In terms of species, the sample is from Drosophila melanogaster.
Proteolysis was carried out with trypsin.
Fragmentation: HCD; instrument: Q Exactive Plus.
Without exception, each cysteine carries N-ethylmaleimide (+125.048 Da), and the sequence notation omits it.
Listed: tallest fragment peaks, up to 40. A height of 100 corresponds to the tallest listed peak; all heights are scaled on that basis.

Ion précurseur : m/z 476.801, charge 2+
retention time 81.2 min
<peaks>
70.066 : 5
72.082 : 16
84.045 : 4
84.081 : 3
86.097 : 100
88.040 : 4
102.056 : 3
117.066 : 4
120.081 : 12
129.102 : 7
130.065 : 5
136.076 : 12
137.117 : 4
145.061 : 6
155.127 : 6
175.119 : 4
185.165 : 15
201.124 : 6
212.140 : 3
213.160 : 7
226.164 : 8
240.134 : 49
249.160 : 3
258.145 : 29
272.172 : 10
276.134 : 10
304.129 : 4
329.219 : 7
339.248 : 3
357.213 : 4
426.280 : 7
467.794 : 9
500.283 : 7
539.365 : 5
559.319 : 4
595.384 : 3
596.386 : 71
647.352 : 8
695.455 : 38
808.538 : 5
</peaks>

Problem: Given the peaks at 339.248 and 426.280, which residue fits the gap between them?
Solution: The distance between the peaks is 87.032, which fits the residue mass of serine (S), 87.032.

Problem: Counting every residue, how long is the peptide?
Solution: 10 amino acid residues.

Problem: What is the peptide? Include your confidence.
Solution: GSLVGLSLAK[+8.0142] [99%]

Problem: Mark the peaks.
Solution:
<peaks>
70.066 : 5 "?"
72.082 : 16 "imm. V"
84.045 : 4 "?"
84.081 : 3 "?"
86.097 : 100 "imm. L/I"
88.040 : 4 "?"
102.056 : 3 "?"
117.066 : 4 "a2"
120.081 : 12 "?"
129.102 : 7 "?"
130.065 : 5 "?"
136.076 : 12 "?"
137.117 : 4 "y1-H2O"
145.061 : 6 "b2"
155.127 : 6 "y1"
175.119 : 4 "?"
185.165 : 15 "int. LV-CO"
201.124 : 6 "int. SL"
212.140 : 3 "?"
213.160 : 7 "int. LV"
226.164 : 8 "y2"
240.134 : 49 "b3-H2O"
249.160 : 3 "?"
258.145 : 29 "b3"
272.172 : 10 "?"
276.134 : 10 "?"
304.129 : 4 "?"
329.219 : 7 "a4"
339.248 : 3 "y3"
357.213 : 4 "b4"
426.280 : 7 "y4"
467.794 : 9 "prec-H2O++"
500.283 : 7 "?"
539.365 : 5 "y5"
559.319 : 4 "?"
595.384 : 3 "?"
596.386 : 71 "y6"
647.352 : 8 "?"
695.455 : 38 "y7"
808.538 : 5 "y8"
</peaks>

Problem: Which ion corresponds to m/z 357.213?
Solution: m/z 357.213 = b4; the first 4 residues (GSLV), charge 1+.

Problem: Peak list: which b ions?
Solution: b2, b3 and b4.